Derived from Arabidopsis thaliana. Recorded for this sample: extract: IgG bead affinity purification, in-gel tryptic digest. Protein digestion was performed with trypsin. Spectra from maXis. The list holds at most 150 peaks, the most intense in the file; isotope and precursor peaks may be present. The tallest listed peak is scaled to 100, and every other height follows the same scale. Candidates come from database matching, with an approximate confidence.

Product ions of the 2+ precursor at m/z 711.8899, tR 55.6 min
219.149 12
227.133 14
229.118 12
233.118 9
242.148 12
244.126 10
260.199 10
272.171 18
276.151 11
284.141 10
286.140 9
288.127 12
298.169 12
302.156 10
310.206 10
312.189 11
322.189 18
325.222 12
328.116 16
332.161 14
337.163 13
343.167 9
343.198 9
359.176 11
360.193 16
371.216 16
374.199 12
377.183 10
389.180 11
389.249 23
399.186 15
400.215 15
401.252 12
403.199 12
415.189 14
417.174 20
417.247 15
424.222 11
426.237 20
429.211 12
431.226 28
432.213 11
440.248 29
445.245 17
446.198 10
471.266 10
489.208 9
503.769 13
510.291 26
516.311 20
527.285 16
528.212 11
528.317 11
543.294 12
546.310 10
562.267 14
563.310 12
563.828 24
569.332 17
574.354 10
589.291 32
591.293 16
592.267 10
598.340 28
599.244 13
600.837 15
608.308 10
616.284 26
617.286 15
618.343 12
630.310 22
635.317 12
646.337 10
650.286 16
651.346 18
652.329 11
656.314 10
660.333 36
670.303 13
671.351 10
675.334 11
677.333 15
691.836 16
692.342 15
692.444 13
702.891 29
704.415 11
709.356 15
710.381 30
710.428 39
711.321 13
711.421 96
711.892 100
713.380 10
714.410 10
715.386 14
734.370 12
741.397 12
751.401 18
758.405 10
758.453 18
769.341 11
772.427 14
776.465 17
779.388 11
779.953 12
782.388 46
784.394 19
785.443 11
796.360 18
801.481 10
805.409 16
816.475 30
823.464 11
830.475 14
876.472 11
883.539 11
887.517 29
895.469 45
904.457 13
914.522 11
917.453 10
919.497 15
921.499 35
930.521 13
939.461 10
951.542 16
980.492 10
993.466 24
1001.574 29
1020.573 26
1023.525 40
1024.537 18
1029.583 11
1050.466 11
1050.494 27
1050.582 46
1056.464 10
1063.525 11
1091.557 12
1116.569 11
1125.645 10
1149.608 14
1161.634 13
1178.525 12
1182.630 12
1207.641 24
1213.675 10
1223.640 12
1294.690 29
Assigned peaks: 389.249: y3, 651.346: y5, 782.388: y6, 895.469: y7, 1023.525: y8, 1207.641: y10, 1294.690: y11, 528.317: b5, 772.427: b7, 919.497: b8, 702.891: precursor-H2O^2, 711.892: precursor^2, 1024.537: y8 iso1
Likeliest peptide: KSALQIMFDTLR
Reliability: 99%
Modifications: none | Chemical formula: C63H107N17O18S | Calculated monoisotopic mass: 1421.7701 Da | Precursor error: -3.4 ppm | Matched intensity: 16% | Backbone bonds with an ion: 8 of 11 | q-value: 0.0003 | Observed mass: 1421.765 Da | Stretches of unproven order: A3-L4, T10-R12